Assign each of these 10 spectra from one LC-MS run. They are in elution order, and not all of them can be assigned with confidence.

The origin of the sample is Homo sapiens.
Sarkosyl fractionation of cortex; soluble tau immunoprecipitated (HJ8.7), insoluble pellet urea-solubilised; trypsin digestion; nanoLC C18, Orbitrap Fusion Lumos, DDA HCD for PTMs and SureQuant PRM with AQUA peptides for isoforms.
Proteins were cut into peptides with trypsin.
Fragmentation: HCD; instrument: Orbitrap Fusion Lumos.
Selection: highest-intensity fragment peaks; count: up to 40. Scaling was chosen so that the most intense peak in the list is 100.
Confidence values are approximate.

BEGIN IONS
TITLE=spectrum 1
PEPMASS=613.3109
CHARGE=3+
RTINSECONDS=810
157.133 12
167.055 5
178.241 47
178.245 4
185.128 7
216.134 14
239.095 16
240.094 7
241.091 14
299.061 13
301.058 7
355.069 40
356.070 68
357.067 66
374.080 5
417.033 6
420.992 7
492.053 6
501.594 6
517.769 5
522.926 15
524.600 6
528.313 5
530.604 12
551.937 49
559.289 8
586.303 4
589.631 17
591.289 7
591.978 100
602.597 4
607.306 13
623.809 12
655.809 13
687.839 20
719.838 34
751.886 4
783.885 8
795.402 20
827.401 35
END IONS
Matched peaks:
- 517.769: y(10)++
- 591.289: y(11)++ +M[Oxidation]
- 655.809: y(12)++ +E
- 719.838: y(13)++ +Q
- 783.885: y(14)++ +K
- 522.926: y(14)+++
- 827.401: y(15)++ +S
- 551.937: y(15)+++
- 589.631: y(16)+++ +L
- 185.128: b(2) +AL
- 528.313: b(5) +SKQ
- 559.289: y(11)-CH4SO++
- 623.809: y(12)-CH4SO++
- 687.839: y(13)-CH4SO++
- 751.886: y(14)-CH4SO++
- 795.402: y(15)-CH4SO++
- 157.133: a(2)
- 591.978: precursor-CH4SO+++
- 607.306: precursor-H2O+++
Suggested sequence: ALSKQEM[Oxidation]ASASSSQR[Dimethyl]GR
Conf.: 0.25

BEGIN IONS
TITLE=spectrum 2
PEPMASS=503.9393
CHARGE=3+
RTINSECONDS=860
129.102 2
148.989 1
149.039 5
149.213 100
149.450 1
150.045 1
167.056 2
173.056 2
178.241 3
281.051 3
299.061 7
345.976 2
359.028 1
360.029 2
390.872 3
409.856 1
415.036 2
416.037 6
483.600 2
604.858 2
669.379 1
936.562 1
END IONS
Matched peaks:
- 936.562: y(9)
- 604.858: y(12)++ +SGK
- 669.379: y(13)++ +E
- 173.056: b(1) +[Carbamyl]-E
- 129.102: y(1)-H2O
Suggested sequence: [Carbamyl]-EESGKPGAHVTVKK
Conf.: 0.40

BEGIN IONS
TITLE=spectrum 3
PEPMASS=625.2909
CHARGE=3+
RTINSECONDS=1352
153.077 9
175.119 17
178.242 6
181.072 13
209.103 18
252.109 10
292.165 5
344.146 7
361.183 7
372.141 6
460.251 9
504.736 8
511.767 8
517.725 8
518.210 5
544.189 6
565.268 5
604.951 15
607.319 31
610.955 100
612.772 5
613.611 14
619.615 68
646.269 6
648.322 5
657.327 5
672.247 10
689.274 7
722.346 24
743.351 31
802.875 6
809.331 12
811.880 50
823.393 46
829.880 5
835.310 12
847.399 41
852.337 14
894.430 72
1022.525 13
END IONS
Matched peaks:
- 175.119: y(1) +R
- 361.183: y(3) +AD
- 460.251: y(4) +V
- 607.319: y(5) +F
- 722.346: y(6) +D
- 823.393: y(7) +T
- 894.430: y(8) +A
- 1022.525: y(9) +K
- 511.767: y(9)++
- 657.327: y(11)++ +QY
- 743.351: y(13)++ +GD
- 811.880: y(14)++ +H
- 847.399: y(15)++ +A
- 565.268: y(15)+++
- 181.072: b(1) +[Carbamyl]-H
- 252.109: b(2) +A
- 689.274: b(6)
- 852.337: b(7) +Y
- 648.322: y(11)-H2O++
- 802.875: y(14)-H2O++
- 672.247: b(6)-NH3
- 835.310: b(7)-NH3
- 517.725: b(9)-NH3++
- 153.077: a(1)
- 619.615: precursor-NH3+++
- 209.103: int(AH)
- 292.165: int(YK)
Suggested sequence: [Carbamyl]-HAHGDQYKATDFVADR
Conf.: 0.85

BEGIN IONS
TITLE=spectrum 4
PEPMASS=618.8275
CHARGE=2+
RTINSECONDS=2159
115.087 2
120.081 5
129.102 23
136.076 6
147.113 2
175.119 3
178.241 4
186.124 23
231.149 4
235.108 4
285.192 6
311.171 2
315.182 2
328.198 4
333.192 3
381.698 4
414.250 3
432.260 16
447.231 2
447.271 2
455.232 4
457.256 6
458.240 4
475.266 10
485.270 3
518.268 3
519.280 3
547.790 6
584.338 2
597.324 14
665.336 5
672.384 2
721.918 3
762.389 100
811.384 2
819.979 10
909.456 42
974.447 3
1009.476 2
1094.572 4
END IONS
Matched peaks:
- 175.119: y(1) +R
- 447.231: y(4) +ANS
- 518.268: y(5) +A
- 665.336: y(6) +F
- 762.389: y(7) +P
- 381.698: y(7)++
- 909.456: y(8) +F
- 455.232: y(8)++
- 519.280: y(9)++ +K
- 1094.572: y(10) +G
- 547.790: y(10)++
- 328.198: b(3) +[Carbamyl]-VGK
- 475.266: b(4) +F
- 311.171: b(3)-NH3
- 457.256: b(4)-H2O
- 458.240: b(4)-NH3
- 115.087: a(1)
- 447.271: a(4)
- 186.124: int(GK)
- 333.192: int(GKF)
- 120.081: imm F
Suggested sequence: [Carbamyl]-VGKFPFAANSR
Conf.: 0.85

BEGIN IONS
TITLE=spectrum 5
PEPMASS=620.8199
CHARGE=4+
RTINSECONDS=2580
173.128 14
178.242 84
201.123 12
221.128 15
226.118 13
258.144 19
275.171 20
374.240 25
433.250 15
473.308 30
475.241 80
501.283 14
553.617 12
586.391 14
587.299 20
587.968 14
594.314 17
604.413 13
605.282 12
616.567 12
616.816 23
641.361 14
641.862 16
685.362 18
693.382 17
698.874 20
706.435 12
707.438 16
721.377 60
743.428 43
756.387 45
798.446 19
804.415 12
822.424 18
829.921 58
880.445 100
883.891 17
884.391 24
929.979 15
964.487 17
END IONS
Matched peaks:
- 275.171: y(2) +QK
- 374.240: y(3) +V
- 473.308: y(4) +V
- 586.391: y(5) +I
- 641.361: y(11)++
- 698.874: y(12)++ +D
- 756.387: y(13)++ +D
- 829.921: y(14)++ +F
- 553.617: y(14)+++
- 880.445: y(15)++ +T
- 587.299: y(15)+++
- 929.979: y(16)++ +V
- 475.241: b(4)
- 721.377: b(6) +FV
- 822.424: b(7) +T
- 883.891: b(15)++
- 258.144: y(2)-NH3
- 605.282: b(5)-NH3
- 804.415: b(7)-H2O
- 693.382: a(6)
- 616.567: precursor-NH3++++
- 173.128: int(VT-CO)
- 201.123: int(VT)
- 616.816: precursor-NH3++++ iso1
- 641.862: y(11)++ iso1
- 884.391: b(15)++ iso1
Suggested sequence: [Carbamyl]-RGFAFVTFDDHDTVDKIVVQK
Conf.: 0.60

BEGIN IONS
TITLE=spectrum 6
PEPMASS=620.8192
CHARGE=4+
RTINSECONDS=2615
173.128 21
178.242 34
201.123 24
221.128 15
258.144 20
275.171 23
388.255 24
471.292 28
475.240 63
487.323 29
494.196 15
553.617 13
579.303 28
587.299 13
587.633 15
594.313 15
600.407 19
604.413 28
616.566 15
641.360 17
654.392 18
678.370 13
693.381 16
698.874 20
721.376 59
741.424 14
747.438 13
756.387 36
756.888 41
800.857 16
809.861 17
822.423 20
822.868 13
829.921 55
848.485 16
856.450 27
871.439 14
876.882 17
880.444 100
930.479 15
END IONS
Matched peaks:
- 275.171: y(2) +QK
- 388.255: y(3) +I
- 487.323: y(4) +V
- 600.407: y(5) +I
- 641.360: y(11)++
- 698.874: y(12)++ +D
- 756.387: y(13)++ +D
- 829.921: y(14)++ +F
- 553.617: y(14)+++
- 880.444: y(15)++ +T
- 587.299: y(15)+++
- 475.240: b(4)
- 721.376: b(6) +FV
- 822.423: b(7) +T
- 876.882: b(15)++
- 258.144: y(2)-NH3
- 871.439: y(15)-H2O++
- 693.381: a(6)
- 616.566: precursor-NH3++++
- 173.128: int(VT-CO)
- 201.123: int(VT)
- 587.633: y(15)+++ iso1
- 756.888: y(13)++ iso1
Suggested sequence: [Carbamyl]-RGFAFVTFDDHDSVDKIVIQK
Conf.: 0.65

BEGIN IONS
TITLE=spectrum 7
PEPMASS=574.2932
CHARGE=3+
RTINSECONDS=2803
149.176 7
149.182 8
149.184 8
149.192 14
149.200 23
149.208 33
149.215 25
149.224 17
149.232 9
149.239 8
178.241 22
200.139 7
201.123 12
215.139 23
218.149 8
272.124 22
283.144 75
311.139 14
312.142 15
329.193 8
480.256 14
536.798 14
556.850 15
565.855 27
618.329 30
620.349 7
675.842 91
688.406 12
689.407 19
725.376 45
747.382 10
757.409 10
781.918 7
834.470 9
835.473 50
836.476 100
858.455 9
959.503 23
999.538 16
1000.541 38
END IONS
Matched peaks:
- 329.193: y(3) +GPR
- 620.349: y(5) +YK
- 757.409: y(6) +H
- 858.455: y(7) +T
- 959.503: y(8) +T
- 480.256: y(8)++
- 536.798: y(9)++ +I
- 618.329: y(10)++ +Y
- 675.842: y(11)++ +D
- 725.376: y(12)++ +V
- 781.918: y(13)++ +L
- 272.124: b(2) +[Carbamyl]-DL
Suggested sequence: [Carbamyl]-DLVDYITTHYKGPR
Conf.: 0.70

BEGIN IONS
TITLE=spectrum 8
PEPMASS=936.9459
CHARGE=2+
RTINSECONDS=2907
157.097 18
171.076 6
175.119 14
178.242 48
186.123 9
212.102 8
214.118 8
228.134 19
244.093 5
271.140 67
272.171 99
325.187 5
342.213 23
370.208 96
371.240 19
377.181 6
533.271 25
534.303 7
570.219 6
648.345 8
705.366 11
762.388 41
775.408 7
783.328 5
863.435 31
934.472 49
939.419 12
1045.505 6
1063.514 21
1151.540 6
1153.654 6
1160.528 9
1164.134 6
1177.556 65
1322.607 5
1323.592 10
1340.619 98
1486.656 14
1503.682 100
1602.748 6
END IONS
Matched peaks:
- 175.119: y(1) +R
- 272.171: y(2) +P
- 371.240: y(3) +V
- 534.303: y(4) +Y
- 648.345: y(5) +N
- 705.366: y(6) +G
- 762.388: y(7) +G
- 863.435: y(8) +T
- 934.472: y(9) +A
- 1063.514: y(10) +E
- 1177.556: y(11) +N
- 1340.619: y(12) +Y
- 1503.682: y(13) +Y
- 1602.748: y(14) +V
- 157.097: b(1) +[Carbamyl]-I
- 271.140: b(2) +N
- 370.208: b(3) +V
- 533.271: b(4) +Y
- 939.419: b(7) +YNE
- 1045.505: y(10)-H2O
- 1160.528: y(11)-NH3
- 1322.607: y(12)-H2O
- 1323.592: y(12)-NH3
- 1486.656: y(13)-NH3
- 342.213: a(3)
- 186.123: int(NV-CO)
- 214.118: int(NV)
- 244.093: int(NE)
- 377.181: int(NVY)
- 570.219: int(YYNE)
Suggested sequence: [Carbamyl]-INVYYNEATGGNYVPR
Conf.: 0.90

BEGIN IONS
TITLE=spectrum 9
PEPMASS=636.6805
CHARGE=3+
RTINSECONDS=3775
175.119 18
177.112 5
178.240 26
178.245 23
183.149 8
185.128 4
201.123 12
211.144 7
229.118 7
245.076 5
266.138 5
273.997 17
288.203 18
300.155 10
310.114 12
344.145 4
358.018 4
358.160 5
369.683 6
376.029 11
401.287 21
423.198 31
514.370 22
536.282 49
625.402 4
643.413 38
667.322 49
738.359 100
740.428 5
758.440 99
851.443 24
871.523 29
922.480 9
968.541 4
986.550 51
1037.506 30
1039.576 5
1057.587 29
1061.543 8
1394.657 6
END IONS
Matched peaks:
- 175.119: y(1) +R
- 288.203: y(2) +I
- 401.287: y(3) +L
- 514.370: y(4) +L
- 643.413: y(5) +E
- 758.440: y(6) +D
- 871.523: y(7) +L
- 986.550: y(8) +D
- 1057.587: y(9) +A
- 310.114: b(2) +[Carbamyl]-EH
- 423.198: b(3) +L
- 536.282: b(4) +L
- 667.322: b(5) +M
- 738.359: b(6) +A
- 369.683: b(6)++
- 851.443: b(7) +L
- 922.480: b(8) +A
- 1037.506: b(9) +D
- 1394.657: b(12) +LDE
- 625.402: y(5)-H2O
- 740.428: y(6)-H2O
- 968.541: y(8)-H2O
- 1039.576: y(9)-H2O
- 185.128: int(AL)
- 201.123: int(DL-CO)
- 229.118: int(DL)
- 245.076: int(DE)
- 300.155: int(LAD)
- 344.145: int(DLD)
- 358.160: int(LDE)
Suggested sequence: [Carbamyl]-EHLLMALADLDELLIR
Conf.: 0.90

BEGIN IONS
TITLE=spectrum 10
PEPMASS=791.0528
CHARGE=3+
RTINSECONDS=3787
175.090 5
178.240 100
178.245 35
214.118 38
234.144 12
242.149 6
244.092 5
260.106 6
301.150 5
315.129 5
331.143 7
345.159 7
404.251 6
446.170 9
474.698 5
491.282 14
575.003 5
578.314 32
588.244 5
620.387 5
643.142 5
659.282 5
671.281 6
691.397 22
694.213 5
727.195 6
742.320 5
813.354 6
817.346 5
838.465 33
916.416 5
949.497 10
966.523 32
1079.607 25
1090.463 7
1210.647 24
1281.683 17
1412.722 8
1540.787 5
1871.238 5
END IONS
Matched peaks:
- 234.144: y(2) +SK
- 404.251: y(4) +GL
- 491.282: y(5) +S
- 578.314: y(6) +S
- 691.397: y(7) +I
- 838.465: y(8) +F
- 966.523: y(9) +Q
- 1079.607: y(10) +L
- 1210.647: y(11) +M
- 1281.683: y(12) +A
- 1412.722: y(13) +M
- 1540.787: y(14) +Q
- 214.118: b(2) +[Carbamyl]-VA
- 345.159: b(3) +M
- 588.244: b(5) +QD
- 659.282: b(6) +A
- 1090.463: b(10)
- 949.497: y(9)-NH3
- 742.320: b(7)-H2O
- 813.354: b(8)-H2O
- 242.149: int(LQ)
- 244.092: int(QD)
- 260.106: int(MQ)
- 301.150: int(TAQ)
- 315.129: int(QDA)
- 331.143: int(AMQ)
- 446.170: int(AMQD)
Suggested sequence: [Carbamyl]-VAMQDATAQMAMLQFISSGLSK
Conf.: 0.85